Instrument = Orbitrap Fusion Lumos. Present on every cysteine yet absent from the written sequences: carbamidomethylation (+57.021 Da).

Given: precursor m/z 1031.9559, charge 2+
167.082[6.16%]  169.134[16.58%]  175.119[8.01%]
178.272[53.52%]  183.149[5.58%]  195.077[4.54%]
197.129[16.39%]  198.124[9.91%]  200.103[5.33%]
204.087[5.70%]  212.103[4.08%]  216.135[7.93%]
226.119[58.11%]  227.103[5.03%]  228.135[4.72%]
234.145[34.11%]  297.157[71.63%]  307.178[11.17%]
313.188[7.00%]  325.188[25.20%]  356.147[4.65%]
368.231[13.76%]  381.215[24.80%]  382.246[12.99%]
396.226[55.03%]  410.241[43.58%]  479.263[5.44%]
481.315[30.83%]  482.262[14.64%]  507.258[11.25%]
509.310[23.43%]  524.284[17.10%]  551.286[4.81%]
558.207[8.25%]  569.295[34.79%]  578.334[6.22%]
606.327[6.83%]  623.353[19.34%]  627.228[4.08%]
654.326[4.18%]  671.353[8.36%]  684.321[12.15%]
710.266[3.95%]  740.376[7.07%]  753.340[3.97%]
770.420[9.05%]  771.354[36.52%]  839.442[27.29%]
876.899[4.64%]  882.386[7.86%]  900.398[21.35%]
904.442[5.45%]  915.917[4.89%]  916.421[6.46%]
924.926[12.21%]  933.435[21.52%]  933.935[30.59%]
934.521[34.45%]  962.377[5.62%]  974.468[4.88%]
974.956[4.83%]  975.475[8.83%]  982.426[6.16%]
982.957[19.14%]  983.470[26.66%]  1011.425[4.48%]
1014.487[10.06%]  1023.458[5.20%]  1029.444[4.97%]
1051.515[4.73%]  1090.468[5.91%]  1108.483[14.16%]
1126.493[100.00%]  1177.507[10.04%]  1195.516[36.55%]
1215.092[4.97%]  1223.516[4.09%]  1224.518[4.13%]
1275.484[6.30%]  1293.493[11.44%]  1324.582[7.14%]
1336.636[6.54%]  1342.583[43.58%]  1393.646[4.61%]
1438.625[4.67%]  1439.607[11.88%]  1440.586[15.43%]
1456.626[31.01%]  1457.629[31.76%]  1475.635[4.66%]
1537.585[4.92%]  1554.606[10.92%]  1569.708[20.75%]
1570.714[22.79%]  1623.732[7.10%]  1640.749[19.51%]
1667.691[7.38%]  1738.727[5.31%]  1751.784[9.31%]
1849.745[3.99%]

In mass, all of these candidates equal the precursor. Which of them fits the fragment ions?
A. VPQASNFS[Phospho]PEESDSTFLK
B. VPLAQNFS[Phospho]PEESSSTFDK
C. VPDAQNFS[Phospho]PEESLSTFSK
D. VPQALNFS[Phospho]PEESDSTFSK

D: VPQALNFS[Phospho]PEESDSTFSK.

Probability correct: 99%
Fragment matches:
1126.493  y10
297.157  int. PQA
226.119  int. PQ
396.226  b4
410.241  int. PQAL
1342.583  y12-H3PO4
1195.516  y11-H3PO4
771.354  y7
569.295  y5
234.145  y2
1457.629  y13-H3PO4 isotope
1456.626  y13-H3PO4
481.315  a5
933.935  y17-H3PO4++ isotope
839.442  b8-H3PO4
325.188  b3
381.215  y3
509.310  b5
1570.714  y14-H3PO4 isotope
933.435  y17-H3PO4++
900.398  y8
1569.708  y14-H3PO4
1640.749  y15-H3PO4
623.353  b6
524.284  int. PQALN
169.134  a2
197.129  b2
482.262  y4
1108.483  y10-H2O
368.231  a4
684.321  y6
1293.493  y11
307.178  b3-H2O
1554.606  y13
198.124  int. PQ-CO
770.420  b7
671.353  int. PQALNF
558.207  int. PEESD
216.135  y2-H2O
882.386  y8-H2O
1667.691  y14
313.188  int. QAL
606.327  b6-NH3
982.426  y17++
200.103  int. QA
1738.727  y15
227.103  int. PE
1029.444  y9
1537.585  y13-NH3
551.286  y5-H2O
228.135  int. LN
356.147  int. PEE
1011.425  y9-H2O
1849.745  y16-NH3
753.340  y7-H2O